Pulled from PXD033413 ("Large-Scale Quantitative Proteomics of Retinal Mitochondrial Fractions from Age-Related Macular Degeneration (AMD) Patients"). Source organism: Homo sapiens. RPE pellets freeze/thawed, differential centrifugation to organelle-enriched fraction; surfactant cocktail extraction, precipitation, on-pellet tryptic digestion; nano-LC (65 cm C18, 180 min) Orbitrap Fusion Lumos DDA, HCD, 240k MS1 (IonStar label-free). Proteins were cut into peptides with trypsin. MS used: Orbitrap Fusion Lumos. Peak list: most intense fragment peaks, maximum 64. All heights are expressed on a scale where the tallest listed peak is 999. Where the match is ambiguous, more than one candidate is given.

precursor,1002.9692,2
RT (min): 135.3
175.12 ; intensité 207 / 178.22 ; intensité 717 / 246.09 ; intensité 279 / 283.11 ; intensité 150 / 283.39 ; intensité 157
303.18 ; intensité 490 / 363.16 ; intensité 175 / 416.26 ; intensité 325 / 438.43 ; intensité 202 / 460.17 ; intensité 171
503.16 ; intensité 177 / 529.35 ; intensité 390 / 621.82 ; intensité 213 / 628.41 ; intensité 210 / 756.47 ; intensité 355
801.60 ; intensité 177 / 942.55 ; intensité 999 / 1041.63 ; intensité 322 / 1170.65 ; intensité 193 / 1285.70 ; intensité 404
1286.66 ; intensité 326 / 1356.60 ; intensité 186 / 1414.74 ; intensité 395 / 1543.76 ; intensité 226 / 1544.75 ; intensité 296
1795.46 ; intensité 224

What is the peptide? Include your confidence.
MNSEEEDEVWQVIIGAR (99%)

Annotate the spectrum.
175.12 y1 | 246.09 b2 | 303.18 y3 | 416.26 y4 | 460.17 int. NSEE | 503.16 int. EEED | 529.35 y5 | 628.41 y6 | 756.47 y7 | 942.55 y8 | 1041.63 y9 | 1170.65 y10 | 1285.70 y11 | 1414.74 y12 | 1543.76 y13

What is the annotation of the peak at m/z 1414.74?
m/z 1414.74, ion y12, the last 12 residues (EDEVWQVIIGAR), charge 1+.

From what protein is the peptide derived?
Diablo IAP-binding mitochondrial protein (DIABLO, Q9NR28), residues 124 to 140.

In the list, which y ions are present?
y1, y3, y4, y5, y6, y7, y8, y9, y10, y11, y12 and y13.

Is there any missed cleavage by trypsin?
The peptide contains none.